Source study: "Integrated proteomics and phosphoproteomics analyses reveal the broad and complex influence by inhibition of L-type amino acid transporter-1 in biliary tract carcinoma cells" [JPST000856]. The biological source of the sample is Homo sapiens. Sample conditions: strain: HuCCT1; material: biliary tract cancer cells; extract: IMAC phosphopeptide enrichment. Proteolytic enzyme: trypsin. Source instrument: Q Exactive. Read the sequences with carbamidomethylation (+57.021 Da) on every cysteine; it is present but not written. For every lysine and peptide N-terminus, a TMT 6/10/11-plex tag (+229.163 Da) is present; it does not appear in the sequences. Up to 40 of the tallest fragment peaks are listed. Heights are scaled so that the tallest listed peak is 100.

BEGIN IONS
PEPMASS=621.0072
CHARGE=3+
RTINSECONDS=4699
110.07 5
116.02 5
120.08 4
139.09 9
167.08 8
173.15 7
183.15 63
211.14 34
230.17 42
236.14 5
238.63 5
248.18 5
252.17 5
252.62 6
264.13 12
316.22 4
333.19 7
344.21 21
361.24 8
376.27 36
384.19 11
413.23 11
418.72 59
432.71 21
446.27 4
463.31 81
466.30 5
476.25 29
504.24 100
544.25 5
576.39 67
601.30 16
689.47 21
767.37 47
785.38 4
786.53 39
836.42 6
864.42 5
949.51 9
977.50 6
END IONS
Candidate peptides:
  NCPPS(+79.97)PLPLISK - 0.99
Theoretical neutral mass: 1859.9986 Da
Precursor mass error: +0.6 ppm
From protein: MAP7 domain-containing protein 3 (MAP7D3, Q8IWC1)
Location: 520-531
Observed mass: 1860.000 Da
Order not fixed by the main ion series: P4-L7
Fragment ions: 504.24 is b(2), 463.31 is y(2), 576.39 is y(3), 183.15 is PL-CO internal, 767.37 is b(5)-H3PO4, 230.17 is intact tag, 786.53 is y(5), 376.27 is y(1), 211.14 is PL internal, 476.25 is a(2), 689.47 is y(4), 344.21 is b(1), 601.30 is b(3), 977.50 is b(7)-H3PO4, 864.42 is b(6)-H3PO4, 446.27 is y(2)-NH3, 316.22 is a(1)